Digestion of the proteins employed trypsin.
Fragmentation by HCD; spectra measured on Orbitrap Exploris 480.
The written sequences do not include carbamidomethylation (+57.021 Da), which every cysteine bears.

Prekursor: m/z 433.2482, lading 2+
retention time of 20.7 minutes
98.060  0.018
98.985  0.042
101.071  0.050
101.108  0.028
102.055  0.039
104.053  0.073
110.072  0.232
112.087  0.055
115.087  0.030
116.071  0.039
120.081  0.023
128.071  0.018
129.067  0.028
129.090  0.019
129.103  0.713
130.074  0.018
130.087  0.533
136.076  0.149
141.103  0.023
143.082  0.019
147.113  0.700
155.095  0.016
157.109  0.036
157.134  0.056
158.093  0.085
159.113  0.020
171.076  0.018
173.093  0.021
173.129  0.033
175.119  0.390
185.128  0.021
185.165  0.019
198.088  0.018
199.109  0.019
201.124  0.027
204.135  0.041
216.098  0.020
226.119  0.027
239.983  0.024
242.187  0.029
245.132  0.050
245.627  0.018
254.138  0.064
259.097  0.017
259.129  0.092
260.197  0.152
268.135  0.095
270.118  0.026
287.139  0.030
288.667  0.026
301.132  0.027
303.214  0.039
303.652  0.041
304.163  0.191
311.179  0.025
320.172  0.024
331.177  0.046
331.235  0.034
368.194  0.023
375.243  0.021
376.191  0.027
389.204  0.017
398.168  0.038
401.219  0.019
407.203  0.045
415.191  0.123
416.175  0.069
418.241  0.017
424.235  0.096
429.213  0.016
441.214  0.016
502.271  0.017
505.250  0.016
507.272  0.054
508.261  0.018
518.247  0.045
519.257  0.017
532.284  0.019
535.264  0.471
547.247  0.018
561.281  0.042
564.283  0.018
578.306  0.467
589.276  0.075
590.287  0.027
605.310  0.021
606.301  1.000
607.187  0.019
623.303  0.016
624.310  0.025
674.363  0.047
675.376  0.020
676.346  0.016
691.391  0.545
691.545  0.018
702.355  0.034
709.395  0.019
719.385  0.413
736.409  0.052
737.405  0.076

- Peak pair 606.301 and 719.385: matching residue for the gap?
  With a residue mass of 113.084, leucine or isoleucine (L/I) matches the gap of 113.084.

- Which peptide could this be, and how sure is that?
  RYSQALK
Posterior probability: 99%
Not ruled out: none

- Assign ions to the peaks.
  147.113 [y1] | 260.197 [y2] | 331.235 [y3] | 709.395 [y6] | 320.172 [b2] | 407.203 [b3] | 535.264 [b4] | 268.135 [b4(2+)] | 606.301 [b5] | 303.652 [b5(2+)] | 719.385 [b6] | 129.103 [y1-H2O] | 130.087 [y1-NH3] | 242.187 [y2-H2O] | 259.129 [b4-H2O(2+)] | 589.276 [b5-NH3] | 702.355 [b6-NH3] | 507.272 [a4] | 578.306 [a5] | 691.391 [a6] | 157.134 [internal AL-CO] | 185.128 [internal AL] | 198.088 [internal SQ-H2O] | 216.098 [internal SQ] | 101.071 [Imm-Q] | 101.108 [Imm-K] | 112.087 [Imm-R-NH3] | 136.076 [Imm-Y]

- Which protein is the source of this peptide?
  30K protein 15 (101746088, H9B448), residues 216 to 222 (not unique: other genes encoding it, 1).

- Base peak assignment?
  It is b5 at m/z 606.301: the first 5 residues (RYSQA), charge 1+.

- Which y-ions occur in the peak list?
  y1, y2, y3 and y6.